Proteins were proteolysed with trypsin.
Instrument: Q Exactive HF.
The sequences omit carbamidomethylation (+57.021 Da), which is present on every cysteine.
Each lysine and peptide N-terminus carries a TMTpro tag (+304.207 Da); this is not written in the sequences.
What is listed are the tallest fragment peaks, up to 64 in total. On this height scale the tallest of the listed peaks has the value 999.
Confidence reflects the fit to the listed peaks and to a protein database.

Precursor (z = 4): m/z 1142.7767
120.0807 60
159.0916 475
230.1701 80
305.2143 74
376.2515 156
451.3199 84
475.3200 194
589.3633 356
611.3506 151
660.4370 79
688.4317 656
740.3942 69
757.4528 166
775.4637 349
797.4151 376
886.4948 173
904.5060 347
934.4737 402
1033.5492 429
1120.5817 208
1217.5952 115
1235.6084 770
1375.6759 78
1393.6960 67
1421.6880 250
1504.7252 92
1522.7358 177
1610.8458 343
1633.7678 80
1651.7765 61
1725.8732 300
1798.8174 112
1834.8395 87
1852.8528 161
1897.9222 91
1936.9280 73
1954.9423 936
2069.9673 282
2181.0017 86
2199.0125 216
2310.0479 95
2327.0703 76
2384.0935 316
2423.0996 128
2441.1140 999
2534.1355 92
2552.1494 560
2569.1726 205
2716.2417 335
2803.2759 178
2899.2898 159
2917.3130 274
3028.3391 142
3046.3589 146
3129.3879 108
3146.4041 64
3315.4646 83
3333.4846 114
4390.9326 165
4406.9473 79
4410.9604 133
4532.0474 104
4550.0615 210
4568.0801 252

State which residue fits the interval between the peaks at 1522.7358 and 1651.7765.
Spacing 129.0407 -> glutamate (E), residue mass 129.0426.

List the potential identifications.
AVNVSEESDWTENSFQGGQEDGGDDKEN[+0.9840]HGECK
Reliability: confident

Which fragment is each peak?
120.0807 [imm F], 159.0916 [imm W], 305.2143 [tag ion], 376.2515 [b1], 451.3199 [y1], 475.3200 [b2], 589.3633 [b3], 611.3506 [y2], 660.4370 [a4], 688.4317 [b4], 740.3942 [y3], 757.4528 [b5-H2O], 775.4637 [b5], 797.4151 [y4], 886.4948 [b6-H2O], 904.5060 [b6], 934.4737 [y5], 1033.5492 [b7], 1120.5817 [b8], 1217.5952 [b9-H2O], 1235.6084 [b9], 1393.6960 [a10], 1421.6880 [b10], 1504.7252 [b11-H2O], 1522.7358 [b11], 1610.8458 [y8], 1633.7678 [b12-H2O], 1651.7765 [b12], 1725.8732 [y9], 1834.8395 [b14-H2O], 1852.8528 [b14], 1897.9222 [y11], 1936.9280 [y12-H2O], 1954.9423 [y12], 2069.9673 [y13], 2181.0017 [y14-H2O], 2199.0125 [y14], 2310.0479 [y15-NH3], 2327.0703 [y15], 2384.0935 [y16], 2423.0996 [y17-H2O], 2441.1140 [y17], 2552.1494 [y18-NH3], 2569.1726 [y18], 2716.2417 [y19], 2803.2759 [y20], 2899.2898 [y21-H2O], 2917.3130 [y21], 3028.3391 [y22-H2O], 3046.3589 [y22], 3129.3879 [y23-H2O], 3315.4646 [y24-H2O], 3333.4846 [y24], 4568.0801 [precursor]

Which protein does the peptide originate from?
Protein phosphatase 1E (Ppm1e, Q80Z30), residues 491 to 523.

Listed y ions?
y1, y2, y3, y4, y5, y8, y9, y11, y12, y13, y14, y15, y16, y17, y18, y19, y20, y21, y22 and y24.